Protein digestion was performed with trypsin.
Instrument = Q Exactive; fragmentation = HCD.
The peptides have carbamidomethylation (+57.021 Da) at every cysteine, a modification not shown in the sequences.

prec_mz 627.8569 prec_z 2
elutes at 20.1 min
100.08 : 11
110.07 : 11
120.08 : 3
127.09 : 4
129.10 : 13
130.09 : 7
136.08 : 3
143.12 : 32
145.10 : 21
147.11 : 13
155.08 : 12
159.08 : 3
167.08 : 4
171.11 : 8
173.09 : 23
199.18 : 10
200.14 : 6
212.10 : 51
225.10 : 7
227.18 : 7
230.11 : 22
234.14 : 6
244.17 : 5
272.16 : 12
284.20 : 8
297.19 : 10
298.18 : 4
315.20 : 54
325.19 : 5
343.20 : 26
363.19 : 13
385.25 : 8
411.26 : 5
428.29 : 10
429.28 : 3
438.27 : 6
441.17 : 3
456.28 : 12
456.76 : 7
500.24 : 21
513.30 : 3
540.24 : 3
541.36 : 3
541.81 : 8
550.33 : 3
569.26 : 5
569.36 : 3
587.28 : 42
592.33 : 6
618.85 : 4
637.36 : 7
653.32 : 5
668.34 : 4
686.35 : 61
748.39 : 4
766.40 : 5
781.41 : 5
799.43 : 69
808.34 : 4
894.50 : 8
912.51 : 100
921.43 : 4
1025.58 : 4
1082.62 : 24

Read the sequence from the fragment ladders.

The precursor at m/z 627.8569, charge 2+, has a neutral mass of 1253.699 Da.

In the y series, reading runs from the C-terminus and begins at water plus a proton (19.018):
y1 147.11: +128.09 = K
y3 363.19: +216.08 = a gap consistent with D + T, or E + S
y4 500.24: +137.05 = H
y5 587.28: +87.04 = S
y6 686.35: +99.07 = V
y7 799.43: +113.08 = L/I
y8 912.51: +113.08 = L/I
y10 1082.62: +170.11 = a gap consistent with A + V, or G + L/I
Delta (MH+ - last y): 172.09 = a gap consistent with A + T

b ions read from the N-terminal end; the starting point is a proton (1.007):
b2 173.09: +172.08 = a gap consistent with A + T
b3 230.11: +57.02 = G
b4 343.20: +113.09 = L/I
b5 456.28: +113.08 = L/I
b6 569.36: +113.08 = L/I

Sequence with mass gaps: {172.08}GLLLVSH{216.08}K. I and L are not distinguished.

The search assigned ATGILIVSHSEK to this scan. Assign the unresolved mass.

172.08: AT, 172.085 by calculation
216.08: SE, 216.075 by calculation
The whole peptide comes to 1253.698 Da, against 1253.699 measured.

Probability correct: 0.99
Matched peaks: 110.07 -> immonium H | 129.10 -> y1-H2O | 130.09 -> y1-NH3 | 143.12 -> internal GI-CO | 145.10 -> a2 | 147.11 -> y1 | 155.08 -> b2-H2O | 159.08 -> internal TG | 171.11 -> internal GI | 173.09 -> b2 | 199.18 -> internal IL-CO | 212.10 -> b3-H2O | 225.10 -> internal SH | 227.18 -> internal IL | 230.11 -> b3 | 272.16 -> internal TGI | 284.20 -> internal GIL | 315.20 -> a4 | 325.19 -> b4-H2O | 343.20 -> b4 | 363.19 -> y3 | 385.25 -> internal TGIL | 428.29 -> a5 | 438.27 -> b5-H2O | 441.17 -> internal SHSE | 456.28 -> b5 | 456.76 -> y8^2+ | 500.24 -> y4 | 513.30 -> y9^2+ | 541.81 -> y10^2+ | 569.26 -> y5-H2O | 569.36 -> b6 | 587.28 -> y5 | 592.33 -> y11^2+ | 618.85 -> precursor-H2O^2+ | 668.34 -> y6-H2O | 686.35 -> y6 | 781.41 -> y7-H2O | 799.43 -> y7 | 894.50 -> y8-H2O | 912.51 -> y8 | 1082.62 -> y10